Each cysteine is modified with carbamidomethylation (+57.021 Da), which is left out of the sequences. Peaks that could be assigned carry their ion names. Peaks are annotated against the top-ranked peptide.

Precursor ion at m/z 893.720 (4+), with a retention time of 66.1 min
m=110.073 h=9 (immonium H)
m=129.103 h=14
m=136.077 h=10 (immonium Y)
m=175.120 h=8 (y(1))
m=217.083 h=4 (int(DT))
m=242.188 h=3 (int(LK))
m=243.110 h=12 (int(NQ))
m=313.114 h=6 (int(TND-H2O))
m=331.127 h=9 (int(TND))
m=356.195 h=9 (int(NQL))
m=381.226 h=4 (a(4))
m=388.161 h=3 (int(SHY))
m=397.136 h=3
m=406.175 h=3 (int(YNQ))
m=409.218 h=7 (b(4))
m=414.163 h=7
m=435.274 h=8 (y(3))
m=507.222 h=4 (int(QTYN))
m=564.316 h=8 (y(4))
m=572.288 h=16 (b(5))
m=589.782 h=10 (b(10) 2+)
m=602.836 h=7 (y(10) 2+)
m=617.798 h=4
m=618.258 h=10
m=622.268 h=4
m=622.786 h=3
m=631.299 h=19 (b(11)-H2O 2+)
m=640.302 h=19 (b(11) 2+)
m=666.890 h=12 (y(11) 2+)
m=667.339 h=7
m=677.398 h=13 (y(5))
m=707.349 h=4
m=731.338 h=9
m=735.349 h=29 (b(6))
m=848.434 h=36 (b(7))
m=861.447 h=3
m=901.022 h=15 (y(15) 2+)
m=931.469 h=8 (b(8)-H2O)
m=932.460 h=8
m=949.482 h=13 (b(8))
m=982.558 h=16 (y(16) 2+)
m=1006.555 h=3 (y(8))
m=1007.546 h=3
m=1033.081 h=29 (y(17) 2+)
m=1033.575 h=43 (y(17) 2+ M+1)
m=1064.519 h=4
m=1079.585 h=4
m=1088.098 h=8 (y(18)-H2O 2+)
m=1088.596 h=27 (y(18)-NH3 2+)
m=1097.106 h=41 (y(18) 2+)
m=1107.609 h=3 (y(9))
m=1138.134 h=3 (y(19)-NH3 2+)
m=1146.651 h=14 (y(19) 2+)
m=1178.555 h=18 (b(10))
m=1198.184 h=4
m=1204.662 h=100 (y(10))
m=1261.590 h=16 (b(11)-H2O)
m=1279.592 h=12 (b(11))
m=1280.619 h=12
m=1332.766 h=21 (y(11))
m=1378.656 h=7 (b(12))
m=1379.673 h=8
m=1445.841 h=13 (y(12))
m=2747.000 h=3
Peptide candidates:
* IASHYYITNDTVQTYNQLLKPTLSEIELFR picked at isotope +1 (90%)
Mods: none | Formula: C163H252N40O50 | Calculated monoisotopic mass: 3569.8406 Da | Intensity explained: 86% | Organism: Homo sapiens | Order taken from the database: I1-H4, N9-D10, N16-L18, L23-E25, L28-F29

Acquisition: Source species: Homo sapiens. Enzyme: trypsin. MS2 fragmentation method: HCD.